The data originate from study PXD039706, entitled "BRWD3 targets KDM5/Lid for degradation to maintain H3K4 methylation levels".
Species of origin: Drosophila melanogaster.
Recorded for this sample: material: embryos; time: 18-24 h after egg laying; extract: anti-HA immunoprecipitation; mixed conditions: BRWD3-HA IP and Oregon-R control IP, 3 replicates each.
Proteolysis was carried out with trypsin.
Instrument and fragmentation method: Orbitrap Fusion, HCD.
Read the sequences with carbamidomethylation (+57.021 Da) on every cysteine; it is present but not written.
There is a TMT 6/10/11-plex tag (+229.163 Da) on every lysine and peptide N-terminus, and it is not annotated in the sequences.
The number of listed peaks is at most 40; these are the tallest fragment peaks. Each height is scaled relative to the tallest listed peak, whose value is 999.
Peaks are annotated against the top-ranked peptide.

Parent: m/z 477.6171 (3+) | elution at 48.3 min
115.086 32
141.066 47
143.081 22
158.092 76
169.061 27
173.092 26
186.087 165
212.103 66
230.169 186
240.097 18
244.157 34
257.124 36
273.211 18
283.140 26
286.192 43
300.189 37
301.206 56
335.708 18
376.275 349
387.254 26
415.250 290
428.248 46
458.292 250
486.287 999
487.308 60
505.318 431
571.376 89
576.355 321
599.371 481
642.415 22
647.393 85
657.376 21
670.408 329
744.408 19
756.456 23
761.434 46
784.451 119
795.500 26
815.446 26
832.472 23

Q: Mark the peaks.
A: 115.09 int. AA-CO, 143.08 int. AA, 158.09 int. NA-CO, 186.09 int. NA, 230.17 cleaved tag, 244.16 y2-H2O²⁺, 257.12 int. ANA, 273.21 a1, 301.21 b1, 376.28 y1, 387.25 a2, 415.25 b2, 458.29 a3, 486.29 b3, 487.31 y2-H2O, 505.32 y2, 571.38 a4, 576.36 y3, 599.37 b4, 642.42 a5, 647.39 y4, 670.41 b5, 744.41 y5-NH3, 756.46 a6, 761.43 y5, 784.45 b6, 815.45 y6-NH3, 832.47 y6

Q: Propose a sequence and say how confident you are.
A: ANAIANAAEK
Confidence: 99%

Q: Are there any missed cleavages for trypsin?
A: None.

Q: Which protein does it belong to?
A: Myosin heavy chain, muscle (Mhc, P05661), residues 1434 to 1443; it is shared, with other genes numbering 1.

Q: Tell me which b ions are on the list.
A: b1, b2, b3, b4, b5 and b6.

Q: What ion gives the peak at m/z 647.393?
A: For m/z 647.393, the assignment is y4: the last 4 residues (AAEK), charge 1+.